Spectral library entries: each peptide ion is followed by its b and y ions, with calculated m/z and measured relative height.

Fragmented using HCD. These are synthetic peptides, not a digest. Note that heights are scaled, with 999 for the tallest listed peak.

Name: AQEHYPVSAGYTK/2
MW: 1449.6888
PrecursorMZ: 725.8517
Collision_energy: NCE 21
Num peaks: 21
147.113 40 y1
200.103 50 b2
248.160 60 y2
329.146 50 b3
466.204 150 b4
468.245 30 y4
539.282 20 y5
561.783 120 y10^2+
626.314 270 y6
629.268 380 b5
652.799 30 b12^2+
690.333 50 y12^2+
725.383 999 y7
822.436 450 y8
825.389 40 b7
985.499 170 y9
1040.480 30 b10
1122.558 60 y10
1203.543 60 b11
1251.600 40 y11
1304.591 40 b12

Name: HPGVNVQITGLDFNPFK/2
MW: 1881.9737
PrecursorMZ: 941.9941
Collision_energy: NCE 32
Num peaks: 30
147.113 120 y1
235.119 999 b2
292.140 20 b3
294.181 140 y2
391.234 739 y3
423.235 10 b8^2+
473.759 20 b9^2+
505.277 140 y4
558.812 20 b11^2+
604.320 60 b6
616.325 20 b12^2+
652.345 270 y5
732.379 90 b7
767.372 100 y6
845.463 120 b8
873.465 300 y16^2+
880.456 40 y7
937.478 170 y8
946.510 40 b9
1003.532 60 b10
1038.526 280 y9
1116.616 60 b11
1151.609 160 y10
1231.643 120 b12
1279.668 150 y11
1378.711 140 b13
1492.779 230 y13
1591.848 40 y14
1648.869 240 y15
1745.922 50 y16

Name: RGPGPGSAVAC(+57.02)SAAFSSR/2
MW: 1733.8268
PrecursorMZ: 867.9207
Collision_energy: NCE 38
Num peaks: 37
175.119 999 y1
214.130 170 b2
262.151 200 y2
349.183 200 y3
368.204 140 b4
390.212 360 b9^2+
425.730 519 b10^2+
496.251 140 y4
505.745 230 b11^2+
522.278 40 b6
549.261 190 b12^2+
567.289 240 y5
584.780 50 b13^2+
609.310 50 b7
620.299 120 b14^2+
638.326 150 y6
680.347 350 b8
684.322 120 y14^2+
725.358 250 y7
761.359 180 y16^2+
779.416 529 b9
789.870 170 y17^2+
885.388 250 y8
956.425 549 y9
1010.484 180 b11
1055.494 360 y10
1097.516 190 b12
1126.531 290 y11
1168.553 270 b13
1213.563 170 y12
1239.590 569 b14
1367.637 270 y14
1386.658 160 b15
1424.659 170 y15
1521.711 380 y16
1560.722 150 b17
1578.733 400 y17

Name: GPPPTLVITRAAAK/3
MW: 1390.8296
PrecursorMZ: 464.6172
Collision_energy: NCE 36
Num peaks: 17
147.113 220 y1
155.081 969 b2
218.150 110 y2
252.134 120 b3
360.224 60 y4
415.266 80 y8^2+
471.808 110 y9^2+
516.325 60 y5
522.332 170 y10^2+
570.859 629 y11^2+
617.373 320 y6
619.385 999 y12^2+
730.457 769 y7
829.525 749 y8
942.609 629 y9
1043.657 619 y10
1140.710 460 y11

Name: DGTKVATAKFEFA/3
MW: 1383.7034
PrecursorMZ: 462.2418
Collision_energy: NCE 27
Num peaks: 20
173.056 90 b2
237.123 410 y2
274.103 70 b3
402.198 110 b4
492.263 100 y9^2+
501.267 659 b5
510.280 200 b10^2+
556.311 70 y10^2+
572.304 400 b6
574.801 999 b11^2+
635.346 559 y12^2+
641.329 150 y5
648.335 430 b12^2+
673.352 160 b7
712.366 190 y6
744.389 330 b8
813.414 90 y7
872.484 90 b9
983.520 90 y9
1019.552 60 b10

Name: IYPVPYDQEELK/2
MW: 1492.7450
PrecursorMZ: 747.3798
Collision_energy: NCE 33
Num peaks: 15
147.113 60 y1
260.197 40 y2
277.155 220 b2
389.239 20 y3
511.245 549 y8^2+
518.282 30 y4
560.780 20 y9^2+
609.306 30 y10^2+
646.341 90 y5
690.838 20 y11^2+
761.368 100 y6
924.431 70 y7
1021.484 999 y8
1120.552 60 y9
1217.605 250 y10

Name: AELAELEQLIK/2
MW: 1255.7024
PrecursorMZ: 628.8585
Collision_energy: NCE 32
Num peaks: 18
147.113 200 y1
201.087 999 b2
260.197 170 y2
314.171 519 b3
373.281 140 y3
385.208 100 b4
501.340 130 y4
514.251 60 b5
528.819 10 y9^2+
627.335 20 b6
630.382 230 y5
743.466 310 y6
756.377 20 b7
872.509 420 y7
884.436 20 b8
943.546 559 y8
997.520 20 b9
1056.630 220 y9

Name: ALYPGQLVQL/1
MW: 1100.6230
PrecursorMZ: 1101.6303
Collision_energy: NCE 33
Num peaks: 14
185.128 130 b2
260.160 200 y2
348.192 160 b3
359.229 80 y3
445.245 40 b4
472.313 30 y4
502.266 40 b5
600.372 30 y5
630.325 350 b6
743.409 300 b7
754.446 999 y7
842.477 100 b8
917.509 200 y8
970.536 20 b9

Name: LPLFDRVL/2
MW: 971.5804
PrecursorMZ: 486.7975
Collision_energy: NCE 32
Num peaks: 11
132.102 30 y1
211.144 320 b2
324.228 20 b3
381.729 10 y6^2+
387.271 100 y3
430.255 669 y7^2+
502.298 140 y4
649.367 999 y5
762.451 819 y6
841.493 20 b7
859.504 360 y7

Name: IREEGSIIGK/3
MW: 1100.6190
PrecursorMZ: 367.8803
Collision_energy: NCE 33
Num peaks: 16
147.113 250 y1
159.113 20 y3^2+
204.134 999 y2
215.655 10 y4^2+
264.642 10 b4^2+
270.192 120 b2
317.218 549 y3
399.235 90 b3
430.302 90 y4
494.775 30 y9^2+
517.334 30 y5
528.278 150 b4
574.356 20 y6
585.299 240 b5
672.331 340 b6
785.415 40 b7

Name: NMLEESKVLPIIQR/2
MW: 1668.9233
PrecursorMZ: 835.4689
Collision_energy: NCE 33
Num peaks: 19
175.119 290 y1
246.091 609 b2
303.178 50 y2
359.175 390 b3
416.262 60 y3
488.217 170 b4
617.260 60 b5
626.398 999 y5
712.927 240 y12^2+
739.482 799 y6
778.447 80 y13^2+
838.551 939 y7
931.455 160 b8
966.646 300 y8
1044.539 150 b9
1053.678 719 y9
1182.720 420 y10
1311.763 539 y11
1424.847 170 y12

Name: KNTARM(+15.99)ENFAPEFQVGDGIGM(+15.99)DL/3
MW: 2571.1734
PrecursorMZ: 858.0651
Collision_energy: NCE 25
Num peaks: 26
132.102 60 y1
247.129 310 y2
394.164 190 y3
451.186 330 y4
481.230 70 b8^2+
554.764 270 b9^2+
564.270 60 y5
590.282 999 b10^2+
621.291 100 y6
638.809 70 b11^2+
703.330 280 b12^2+
736.318 60 y7
776.864 240 b13^2+
793.340 310 y8
840.894 529 b14^2+
890.428 699 b15^2+
892.408 100 y9
918.939 160 b16^2+
976.452 270 b17^2+
1004.963 330 b18^2+
1061.505 739 b19^2+
1090.016 260 b20^2+
1163.533 150 b21^2+
1179.557 220 b10
1221.047 80 b22^2+
1393.630 110 y13